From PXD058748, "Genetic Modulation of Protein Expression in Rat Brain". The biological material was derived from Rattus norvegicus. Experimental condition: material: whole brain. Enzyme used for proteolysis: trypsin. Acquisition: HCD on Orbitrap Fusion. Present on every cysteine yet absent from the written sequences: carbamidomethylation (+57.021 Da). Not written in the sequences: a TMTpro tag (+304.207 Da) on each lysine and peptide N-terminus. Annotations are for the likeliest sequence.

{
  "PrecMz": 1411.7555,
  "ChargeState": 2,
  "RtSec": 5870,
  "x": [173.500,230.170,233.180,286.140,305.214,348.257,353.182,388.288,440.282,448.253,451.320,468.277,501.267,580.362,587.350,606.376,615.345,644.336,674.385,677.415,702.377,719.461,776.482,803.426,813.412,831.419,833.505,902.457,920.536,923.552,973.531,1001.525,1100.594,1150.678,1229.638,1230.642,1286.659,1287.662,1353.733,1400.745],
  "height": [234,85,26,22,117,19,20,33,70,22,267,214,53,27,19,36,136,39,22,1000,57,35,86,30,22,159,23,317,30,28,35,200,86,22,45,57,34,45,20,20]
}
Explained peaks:
451.320 → y_1 +K
580.362 → y_2 +E
677.415 → y_3 +P
776.482 → y_4 +V
923.552 → y_5 +F
1150.678 → y_8 +GGL
468.277 → b_1 +Y
615.345 → b_2 +F
702.377 → b_3 +S
831.419 → b_4 +E
902.457 → b_5 +A
1001.525 → b_6 +V
1100.594 → b_7 +V
1229.638 → b_8 +E
1286.659 → b_9 +G
813.412 → b_4-18
440.282 → a_1
587.350 → a_2
674.385 → a_3
803.426 → a_4
973.531 → a_6
286.140 → int. VEG
305.214 → tag ion
1230.642 → b_8 iso1
1287.662 → b_9 iso1
Rank 1: YFSEAVVEGLASDGGLFVPEK
Confidence in the match: 0.99
Modified residues: only the fixed ones
Formula: C118[13C]14H202N24[15N]4O39
Mass error: -2.5 ppm
Bonds covered: 15 of 20
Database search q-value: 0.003
Protein: Threonine synthase-like 1 (Thnsl1, E9PTK4)
Position in protein: 250-270
Organism: Rattus norvegicus
Observed mass: 2821.496 Da
Order taken from the database: L10-D13, G14-L16